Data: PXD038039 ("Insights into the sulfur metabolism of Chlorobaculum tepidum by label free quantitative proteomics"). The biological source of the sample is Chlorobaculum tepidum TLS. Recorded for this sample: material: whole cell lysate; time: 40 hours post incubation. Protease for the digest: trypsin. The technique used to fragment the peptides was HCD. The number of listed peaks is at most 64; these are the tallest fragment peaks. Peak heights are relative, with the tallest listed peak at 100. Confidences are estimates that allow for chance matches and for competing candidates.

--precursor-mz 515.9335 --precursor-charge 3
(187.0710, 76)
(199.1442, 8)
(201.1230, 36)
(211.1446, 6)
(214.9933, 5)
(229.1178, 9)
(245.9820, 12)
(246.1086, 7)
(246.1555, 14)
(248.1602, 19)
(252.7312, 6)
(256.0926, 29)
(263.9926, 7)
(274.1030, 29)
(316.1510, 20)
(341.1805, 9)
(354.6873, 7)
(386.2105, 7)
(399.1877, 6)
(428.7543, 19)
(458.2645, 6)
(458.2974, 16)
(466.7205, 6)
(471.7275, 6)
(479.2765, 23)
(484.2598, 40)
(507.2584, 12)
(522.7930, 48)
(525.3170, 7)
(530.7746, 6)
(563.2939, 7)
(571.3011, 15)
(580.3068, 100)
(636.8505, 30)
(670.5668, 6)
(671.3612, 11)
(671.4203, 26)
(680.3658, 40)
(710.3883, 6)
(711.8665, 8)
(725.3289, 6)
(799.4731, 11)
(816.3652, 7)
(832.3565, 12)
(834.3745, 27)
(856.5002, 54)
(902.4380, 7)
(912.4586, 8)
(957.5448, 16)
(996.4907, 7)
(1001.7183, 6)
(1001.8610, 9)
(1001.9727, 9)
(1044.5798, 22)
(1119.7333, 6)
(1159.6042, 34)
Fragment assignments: y2 248.1602, y4 458.2974, y6 671.4203, y7 799.4731, y8 856.5002, y8 2+ 428.7543, y9 957.5448, y9 2+ 479.2765, y10 1044.5798, y10 2+ 522.7930, y11 1159.6042, y11 2+ 580.3068, y12 2+ 636.8505, y13 2+ 680.3658, b2 187.0710, b3 274.1030, y11-H2O 2+ 571.3011, y13-H2O 2+ 671.3612, b3-H2O 256.0926, a3 246.1086, internal SL 201.1230, internal PL 211.1446, internal LD 229.1178, internal SLD 316.1510
Best candidate: DASLDSTGQGRPLTK
ID confidence: 99%
PTMs: none
Chemical formula: C63H108N20O25
Share of listed intensity explained: 70%
Bonds covered: 10 of 14
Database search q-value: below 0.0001
From protein: Calcineurin-like phosphoesterase domain-containing protein (CT0725, Q8KEG4)
Location: 430-444
Taxon: Chlorobaculum tepidum
Precursor neutral mass: 1544.779 Da